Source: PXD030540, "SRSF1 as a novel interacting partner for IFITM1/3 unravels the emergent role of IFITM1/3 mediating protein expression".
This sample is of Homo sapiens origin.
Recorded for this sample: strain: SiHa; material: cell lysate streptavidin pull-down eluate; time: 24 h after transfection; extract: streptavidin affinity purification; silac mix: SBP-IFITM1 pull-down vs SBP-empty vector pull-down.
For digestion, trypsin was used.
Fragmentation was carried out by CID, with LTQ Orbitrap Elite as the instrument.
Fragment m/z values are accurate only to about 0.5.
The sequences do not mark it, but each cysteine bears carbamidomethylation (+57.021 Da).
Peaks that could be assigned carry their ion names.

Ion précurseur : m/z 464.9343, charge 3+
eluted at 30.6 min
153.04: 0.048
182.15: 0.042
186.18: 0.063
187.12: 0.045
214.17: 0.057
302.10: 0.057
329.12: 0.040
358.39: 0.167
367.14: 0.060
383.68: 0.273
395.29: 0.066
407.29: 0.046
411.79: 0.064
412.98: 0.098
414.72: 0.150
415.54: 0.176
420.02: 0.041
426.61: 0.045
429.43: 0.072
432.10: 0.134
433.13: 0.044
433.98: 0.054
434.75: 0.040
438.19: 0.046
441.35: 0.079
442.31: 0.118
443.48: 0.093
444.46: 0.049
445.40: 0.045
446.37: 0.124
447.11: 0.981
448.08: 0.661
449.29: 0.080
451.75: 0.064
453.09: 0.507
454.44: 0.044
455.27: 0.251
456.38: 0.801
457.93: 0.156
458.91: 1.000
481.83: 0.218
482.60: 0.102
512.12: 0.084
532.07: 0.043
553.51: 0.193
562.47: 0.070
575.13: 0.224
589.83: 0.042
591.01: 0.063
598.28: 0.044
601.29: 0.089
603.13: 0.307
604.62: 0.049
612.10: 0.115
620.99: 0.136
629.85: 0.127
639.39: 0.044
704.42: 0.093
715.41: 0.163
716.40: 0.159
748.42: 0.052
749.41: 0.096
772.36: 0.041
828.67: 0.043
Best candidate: not identified
Measured neutral mass: 1391.781 Da